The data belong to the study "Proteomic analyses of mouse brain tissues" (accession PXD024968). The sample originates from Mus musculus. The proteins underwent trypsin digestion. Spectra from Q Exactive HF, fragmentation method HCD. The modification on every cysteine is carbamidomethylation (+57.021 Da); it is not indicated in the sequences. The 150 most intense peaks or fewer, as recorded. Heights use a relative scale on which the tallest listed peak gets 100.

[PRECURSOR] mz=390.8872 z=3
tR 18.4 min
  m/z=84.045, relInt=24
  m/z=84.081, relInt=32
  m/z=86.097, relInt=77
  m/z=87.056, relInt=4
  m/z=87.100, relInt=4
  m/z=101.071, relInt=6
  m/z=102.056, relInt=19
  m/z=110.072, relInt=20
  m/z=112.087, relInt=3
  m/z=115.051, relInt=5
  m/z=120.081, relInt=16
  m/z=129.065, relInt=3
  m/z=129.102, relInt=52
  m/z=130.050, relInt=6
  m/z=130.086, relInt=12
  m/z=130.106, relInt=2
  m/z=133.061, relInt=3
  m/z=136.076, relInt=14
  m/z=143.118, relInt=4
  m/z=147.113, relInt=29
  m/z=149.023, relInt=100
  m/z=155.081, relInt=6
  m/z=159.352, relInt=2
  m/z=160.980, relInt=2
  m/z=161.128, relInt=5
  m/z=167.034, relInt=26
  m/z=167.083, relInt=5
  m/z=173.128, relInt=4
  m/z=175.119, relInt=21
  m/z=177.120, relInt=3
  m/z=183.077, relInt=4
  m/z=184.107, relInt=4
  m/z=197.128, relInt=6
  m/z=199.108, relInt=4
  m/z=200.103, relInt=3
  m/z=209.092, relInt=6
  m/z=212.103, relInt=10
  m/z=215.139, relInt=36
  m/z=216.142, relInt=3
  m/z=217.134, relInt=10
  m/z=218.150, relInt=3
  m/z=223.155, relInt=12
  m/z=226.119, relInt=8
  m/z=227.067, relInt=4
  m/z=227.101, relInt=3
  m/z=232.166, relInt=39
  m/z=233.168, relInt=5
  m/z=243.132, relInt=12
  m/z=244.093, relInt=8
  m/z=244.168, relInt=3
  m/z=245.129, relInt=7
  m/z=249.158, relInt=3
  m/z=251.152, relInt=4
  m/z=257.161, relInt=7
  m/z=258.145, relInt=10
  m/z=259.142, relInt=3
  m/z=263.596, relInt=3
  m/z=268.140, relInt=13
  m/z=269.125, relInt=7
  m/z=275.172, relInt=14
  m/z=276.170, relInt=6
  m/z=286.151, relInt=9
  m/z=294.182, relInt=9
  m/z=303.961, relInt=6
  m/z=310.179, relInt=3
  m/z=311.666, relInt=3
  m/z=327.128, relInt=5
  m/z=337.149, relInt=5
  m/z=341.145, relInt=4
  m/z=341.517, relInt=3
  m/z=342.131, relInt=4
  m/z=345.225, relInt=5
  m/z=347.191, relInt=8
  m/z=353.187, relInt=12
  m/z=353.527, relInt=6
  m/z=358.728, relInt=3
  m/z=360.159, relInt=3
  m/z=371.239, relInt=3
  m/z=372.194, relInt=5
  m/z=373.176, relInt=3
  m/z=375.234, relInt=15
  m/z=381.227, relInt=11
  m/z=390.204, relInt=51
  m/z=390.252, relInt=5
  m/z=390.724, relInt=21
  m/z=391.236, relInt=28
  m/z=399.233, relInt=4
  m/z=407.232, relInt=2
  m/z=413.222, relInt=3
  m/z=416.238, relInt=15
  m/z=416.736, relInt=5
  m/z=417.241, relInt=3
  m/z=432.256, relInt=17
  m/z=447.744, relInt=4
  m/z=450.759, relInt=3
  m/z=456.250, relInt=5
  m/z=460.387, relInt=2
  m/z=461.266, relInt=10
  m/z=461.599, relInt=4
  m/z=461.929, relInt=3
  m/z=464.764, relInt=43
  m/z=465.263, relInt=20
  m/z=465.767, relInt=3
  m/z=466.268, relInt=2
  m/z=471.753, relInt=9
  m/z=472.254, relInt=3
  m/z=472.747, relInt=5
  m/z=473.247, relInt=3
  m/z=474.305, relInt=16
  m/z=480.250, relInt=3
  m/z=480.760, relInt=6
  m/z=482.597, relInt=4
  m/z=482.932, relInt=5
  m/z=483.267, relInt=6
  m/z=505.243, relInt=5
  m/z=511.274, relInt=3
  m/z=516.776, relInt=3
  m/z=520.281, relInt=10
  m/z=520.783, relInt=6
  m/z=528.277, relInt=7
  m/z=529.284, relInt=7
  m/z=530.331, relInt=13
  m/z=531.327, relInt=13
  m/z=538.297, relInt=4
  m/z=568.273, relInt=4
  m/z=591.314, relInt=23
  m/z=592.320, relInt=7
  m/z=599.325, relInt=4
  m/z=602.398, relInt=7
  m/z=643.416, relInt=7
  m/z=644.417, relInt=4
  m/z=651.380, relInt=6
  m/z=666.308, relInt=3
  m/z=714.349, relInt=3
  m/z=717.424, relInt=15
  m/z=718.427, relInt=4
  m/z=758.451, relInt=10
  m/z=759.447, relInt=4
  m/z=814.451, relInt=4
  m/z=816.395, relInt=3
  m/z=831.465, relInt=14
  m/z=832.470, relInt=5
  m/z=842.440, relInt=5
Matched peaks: 175.119 [y1] | 276.170 [y2] | 375.234 [y3] | 474.305 [y4] | 602.398 [y5] | 717.424 [y6] | 831.465 [y7] | 416.238 [y7(2+)] | 464.764 [y8(2+)] | 310.179 [y8(3+)] | 529.284 [y9(2+)] | 243.132 [b2] | 259.142 [y2-17] | 814.451 [y7-17] | 407.232 [y7-18(2+)] | 456.250 [y8-17(2+)] | 520.281 [y9-18(2+)] | 215.139 [a2] | 327.128 [int PND] | 341.145 [int EPN] | 84.045 [imm. E-18] | 84.081 [imm. K-17] | 86.097 [imm. L/I] | 87.056 [imm. N] | 102.056 [imm. E] | 112.087 [imm. R-17] | 87.100 [imm. L/I+i] | 216.142 [a2+i] | 465.263 [y8(2+)+i] | 465.767 [y8(2+)+2i] | 466.268 [y8(2+)+3i] | 520.783 [y9-18(2+)+i] | 718.427 [y6+i] | 832.470 [y7+i]
First choice: LEPNDKVVTR, 99%
PTMs: none
Chemical formula: C50H87N15O17
Calculated monoisotopic mass: 1169.6404 Da
Matched intensity: 32%
Bond coverage: 9 of 9
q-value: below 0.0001
Protein: Titin (Ttn, A2ASS6)
Protein's organism: Mus musculus
Residues the ladder does not order: none